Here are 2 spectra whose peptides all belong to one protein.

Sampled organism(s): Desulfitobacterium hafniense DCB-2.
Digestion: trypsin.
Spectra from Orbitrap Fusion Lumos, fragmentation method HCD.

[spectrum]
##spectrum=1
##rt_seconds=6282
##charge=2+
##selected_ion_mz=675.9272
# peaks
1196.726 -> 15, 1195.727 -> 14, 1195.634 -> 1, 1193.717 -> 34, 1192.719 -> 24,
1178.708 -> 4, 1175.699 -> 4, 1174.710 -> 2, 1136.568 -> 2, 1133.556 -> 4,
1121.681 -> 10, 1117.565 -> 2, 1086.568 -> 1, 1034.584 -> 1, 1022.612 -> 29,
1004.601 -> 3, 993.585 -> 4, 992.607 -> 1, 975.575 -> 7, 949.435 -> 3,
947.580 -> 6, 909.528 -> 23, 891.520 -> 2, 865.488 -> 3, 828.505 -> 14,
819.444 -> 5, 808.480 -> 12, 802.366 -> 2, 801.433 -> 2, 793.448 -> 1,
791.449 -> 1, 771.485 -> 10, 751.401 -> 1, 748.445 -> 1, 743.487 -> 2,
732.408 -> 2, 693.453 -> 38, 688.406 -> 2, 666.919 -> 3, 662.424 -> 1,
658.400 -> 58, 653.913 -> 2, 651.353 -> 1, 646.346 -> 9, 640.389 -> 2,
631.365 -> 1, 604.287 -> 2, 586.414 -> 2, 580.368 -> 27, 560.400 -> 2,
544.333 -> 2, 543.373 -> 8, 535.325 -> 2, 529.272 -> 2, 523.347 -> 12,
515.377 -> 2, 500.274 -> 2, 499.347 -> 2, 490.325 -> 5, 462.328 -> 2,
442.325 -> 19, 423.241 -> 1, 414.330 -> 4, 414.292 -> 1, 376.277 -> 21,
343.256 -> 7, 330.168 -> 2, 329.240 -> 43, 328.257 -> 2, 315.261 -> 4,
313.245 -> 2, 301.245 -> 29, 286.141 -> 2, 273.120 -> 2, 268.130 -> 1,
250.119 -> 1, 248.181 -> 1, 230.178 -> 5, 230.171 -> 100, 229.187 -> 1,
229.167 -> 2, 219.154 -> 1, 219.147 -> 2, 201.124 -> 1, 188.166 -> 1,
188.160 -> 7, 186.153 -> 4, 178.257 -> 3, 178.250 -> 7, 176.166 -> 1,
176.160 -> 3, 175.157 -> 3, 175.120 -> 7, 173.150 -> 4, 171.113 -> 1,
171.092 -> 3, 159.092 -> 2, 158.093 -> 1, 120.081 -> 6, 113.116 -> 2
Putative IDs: {"[+229.1629]-VLTDLGFK[+229.1629]": 0.99}
Peak labels: F immonium = 120.081 | internal-LG = 171.113 | tag ion = 230.171 | internal-DLG = 286.141 | a1 = 301.245 | b1 = 329.240 | internal-LTD = 330.168 | y1 = 376.277 | a2 = 414.330 | b2 = 442.325 | a3 = 515.377 | y2 = 523.347 | b3 = 543.373 | y3 = 580.368 | b4-H2O = 640.389 | b4 = 658.400 | p-H2O²⁺ = 666.919 | y4 = 693.453 | a5 = 743.487 | b5 = 771.485 | y5-NH3 = 791.449 | y5 = 808.480 | b6 = 828.505 | y6-H2O = 891.520 | y6 = 909.528 | a7 = 947.580 | b7 = 975.575 | y7-H2O = 1004.601 | y7 = 1022.612

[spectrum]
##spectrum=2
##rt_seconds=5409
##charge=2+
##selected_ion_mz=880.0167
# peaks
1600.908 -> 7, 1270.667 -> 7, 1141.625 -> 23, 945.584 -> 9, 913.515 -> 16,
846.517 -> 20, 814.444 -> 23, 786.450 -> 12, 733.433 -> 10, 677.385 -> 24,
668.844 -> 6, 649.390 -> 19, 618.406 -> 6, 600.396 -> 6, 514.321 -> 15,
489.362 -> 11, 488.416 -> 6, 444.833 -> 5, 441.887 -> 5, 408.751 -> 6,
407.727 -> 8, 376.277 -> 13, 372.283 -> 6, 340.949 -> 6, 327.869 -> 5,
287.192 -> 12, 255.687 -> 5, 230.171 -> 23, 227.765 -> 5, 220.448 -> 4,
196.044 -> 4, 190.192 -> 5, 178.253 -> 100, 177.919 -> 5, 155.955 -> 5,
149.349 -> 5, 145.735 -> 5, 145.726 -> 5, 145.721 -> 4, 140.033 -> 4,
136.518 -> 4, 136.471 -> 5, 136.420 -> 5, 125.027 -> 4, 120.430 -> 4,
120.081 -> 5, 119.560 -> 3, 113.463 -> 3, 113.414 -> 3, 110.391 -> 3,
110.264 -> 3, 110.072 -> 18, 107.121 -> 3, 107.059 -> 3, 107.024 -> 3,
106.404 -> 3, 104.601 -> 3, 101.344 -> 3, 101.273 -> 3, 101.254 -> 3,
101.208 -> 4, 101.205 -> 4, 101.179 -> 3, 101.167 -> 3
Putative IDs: {"[+229.1629]-GIGGYHVLDELK[+229.1629]": 0.99}
Peak labels: H immonium = 110.072 | tag ion = 230.171 | b1 = 287.192 | a2 = 372.283 | y1 = 376.277 | b6²⁺ = 407.727 | y2 = 489.362 | b4 = 514.321 | y3-H2O = 600.396 | y3 = 618.406 | a5 = 649.390 | b5 = 677.385 | y4 = 733.433 | a6 = 786.450 | b6 = 814.444 | y5 = 846.517 | b7 = 913.515 | y6 = 945.584 | b9 = 1141.625 | b10 = 1270.667

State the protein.
Single-stranded-DNA-specific exonuclease RecJ (Dhaf_3611, B8FQU1).

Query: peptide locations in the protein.
VLTDLGFK (104-111), GIGGYHVLDELK (398-409).

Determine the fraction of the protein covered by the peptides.
Of the 801 residues in the protein, the peptides cover 20, or 2%.